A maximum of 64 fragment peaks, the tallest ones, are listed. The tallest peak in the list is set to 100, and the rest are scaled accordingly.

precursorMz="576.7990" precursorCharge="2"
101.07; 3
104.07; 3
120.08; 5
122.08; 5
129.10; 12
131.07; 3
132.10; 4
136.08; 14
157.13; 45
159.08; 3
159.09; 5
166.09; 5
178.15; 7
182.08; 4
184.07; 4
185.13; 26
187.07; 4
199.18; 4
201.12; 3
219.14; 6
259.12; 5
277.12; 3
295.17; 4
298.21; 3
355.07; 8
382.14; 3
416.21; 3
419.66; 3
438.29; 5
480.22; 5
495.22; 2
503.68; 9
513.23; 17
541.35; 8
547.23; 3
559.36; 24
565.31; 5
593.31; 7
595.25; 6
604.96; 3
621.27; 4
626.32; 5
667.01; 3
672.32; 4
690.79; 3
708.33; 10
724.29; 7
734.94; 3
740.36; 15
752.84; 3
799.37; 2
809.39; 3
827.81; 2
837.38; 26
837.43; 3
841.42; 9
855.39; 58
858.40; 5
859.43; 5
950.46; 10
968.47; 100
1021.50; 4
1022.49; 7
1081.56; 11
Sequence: ALLDNLHDEL (confidence 99%)
Molecular formula: C50H81N13O18; Theoretical neutral mass: 1151.5823 Da; Precursor mass error: +1.0 ppm; Intensity explained: 56%; Bonds covered: 7 of 9; Organism: Homo sapiens; Order taken from the database: H7-E9
Peak annotations:
132.10,y_1
157.13,a_2
185.13,b_2
298.21,b_3
382.14,internal-HDE
480.22,internal-DNLH
495.22,y_4-H2O
513.23,y_4
626.32,y_5
740.36,y_6
837.38,y_7-H2O
855.39,y_7
950.46,y_8-H2O
968.47,y_8
1021.50,b_9
1081.56,y_9

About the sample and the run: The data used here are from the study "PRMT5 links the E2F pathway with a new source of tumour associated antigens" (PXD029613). The sample was taken from Homo sapiens. Conditions of this sample: strain: HCT116; material: colon cancer cells. No protease step here; the peptides were measured undigested. Instrument for these spectra: Orbitrap Fusion Lumos.